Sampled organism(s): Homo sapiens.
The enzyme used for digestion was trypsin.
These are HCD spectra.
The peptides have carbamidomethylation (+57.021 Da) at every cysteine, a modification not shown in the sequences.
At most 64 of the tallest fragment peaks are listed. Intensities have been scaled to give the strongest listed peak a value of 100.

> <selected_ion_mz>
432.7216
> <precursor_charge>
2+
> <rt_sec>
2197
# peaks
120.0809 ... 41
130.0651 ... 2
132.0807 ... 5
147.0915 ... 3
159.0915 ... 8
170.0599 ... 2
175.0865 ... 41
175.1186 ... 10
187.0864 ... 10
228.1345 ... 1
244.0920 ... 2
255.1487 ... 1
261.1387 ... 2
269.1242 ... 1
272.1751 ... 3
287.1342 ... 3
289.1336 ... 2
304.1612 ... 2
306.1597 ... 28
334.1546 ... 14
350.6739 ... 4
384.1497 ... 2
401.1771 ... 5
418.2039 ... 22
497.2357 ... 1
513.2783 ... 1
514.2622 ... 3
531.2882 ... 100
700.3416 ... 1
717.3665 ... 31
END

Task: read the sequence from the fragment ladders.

The neutral mass of the precursor (m/z 432.7216, 2+) is 863.429 Da.

y series read C-terminus first; origin at water plus a proton (19.018):
y1 175.1186: +156.1008 = R
y2 304.1612: +129.0426 = E
y3 418.2039: +114.0427 = N
y4 531.2882: +113.0843 = L/I
y5 717.3665: +186.0783 = W
MH+ - last y ion: 147.07 = F

The match is FWINER (calculated mass 863.429 Da). The ladders do not distinguish L from I.

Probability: 99%
Ions assigned: 531.2882 (y4), 120.0809 (immonium F), 717.3665 (y5), 306.1597 (a2), 418.2039 (y3), 334.1546 (b2), 175.1186 (y1), 159.0915 (immonium W), 401.1771 (y3-NH3), 350.6739 (y5-NH3(2+)), 514.2622 (y4-NH3), 287.1342 (y2-NH3), 304.1612 (y2), 244.0920 (NE internal), 700.3416 (y5-NH3), 228.1345 (IN internal), 513.2783 (y4-H2O)